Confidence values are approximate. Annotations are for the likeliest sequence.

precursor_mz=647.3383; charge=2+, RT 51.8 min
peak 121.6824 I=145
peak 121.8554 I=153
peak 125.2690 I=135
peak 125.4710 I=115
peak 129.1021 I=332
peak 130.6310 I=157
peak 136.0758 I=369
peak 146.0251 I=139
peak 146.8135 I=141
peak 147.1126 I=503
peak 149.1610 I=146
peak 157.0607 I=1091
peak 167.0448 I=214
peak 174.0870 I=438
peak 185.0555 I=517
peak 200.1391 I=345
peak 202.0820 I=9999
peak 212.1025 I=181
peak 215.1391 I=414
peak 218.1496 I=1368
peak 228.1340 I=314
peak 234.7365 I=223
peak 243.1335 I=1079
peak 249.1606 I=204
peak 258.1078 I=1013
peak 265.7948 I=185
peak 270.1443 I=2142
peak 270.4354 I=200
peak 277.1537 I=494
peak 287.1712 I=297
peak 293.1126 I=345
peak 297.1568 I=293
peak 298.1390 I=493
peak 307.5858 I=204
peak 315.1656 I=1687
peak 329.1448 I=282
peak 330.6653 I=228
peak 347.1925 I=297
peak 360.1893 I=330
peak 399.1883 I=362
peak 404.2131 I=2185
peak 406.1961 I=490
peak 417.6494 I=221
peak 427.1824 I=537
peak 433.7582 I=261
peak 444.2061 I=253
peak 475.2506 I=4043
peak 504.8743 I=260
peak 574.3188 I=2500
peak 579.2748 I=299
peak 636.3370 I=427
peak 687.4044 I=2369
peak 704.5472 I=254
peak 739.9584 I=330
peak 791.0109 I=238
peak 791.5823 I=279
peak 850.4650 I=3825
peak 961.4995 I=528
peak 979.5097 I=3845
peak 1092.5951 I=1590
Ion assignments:
- 202.0820: b2
- 475.2506: y5
- 979.5097: y9
- 850.4650: y8
- 574.3188: y6
- 687.4044: y7
- 404.2131: y4
- 315.1656: b3
- 1092.5951: y10
- 218.1496: y2
- 243.1335: IE internal
- 258.1078: AGE internal
- 427.1824: b4-NH3
- 961.4995: y9-H2O
- 185.0555: b2-NH3
- 147.1126: y1
- 277.1537: YL internal
- 298.1390: b3-NH3
- 406.1961: IEY internal
- 174.0870: a2
- 215.1391: IE-CO internal
- 136.0758: Y immonium
- 293.1126: EY internal
- 200.1391: y2-H2O
- 129.1021: y1-H2O
- 228.1340: NI internal
- 287.1712: a3
- 347.1925: y3
- 297.1568: b3-H2O
- 329.1448: AGEA internal
- 444.2061: b4
- 249.1606: YL-CO internal
Best match: SNIEYLVAGEAK
Probability correct: 0.99
Modified residues: none; Chemical formula: C57H92N14O20; Mass error: +0.6 ppm; Matched intensity: 83%; Backbone bonds with an ion: 10 of 11; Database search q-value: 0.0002; Protein: Dissimilatory-type sulfite reductase subunit beta (THSYN_22540, A0A2K8UED0); Neutral mass: 1292.662 Da; Order not fixed by the main ion series: S1-N2

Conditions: Sampled organism(s): Candidatus Thiodictyon syntrophicum str. Cad16. The sample: strain: Cad16T; genome: GCA_002813775.1; material: cells from in situ dialysis bag culture; medium: autotrophic Pfennig's medium II; setting: Lake Cadagno chemocline, in situ. Proteins were cut into peptides with trypsin. Spectra were recorded on Q Exactive using HCD fragmentation.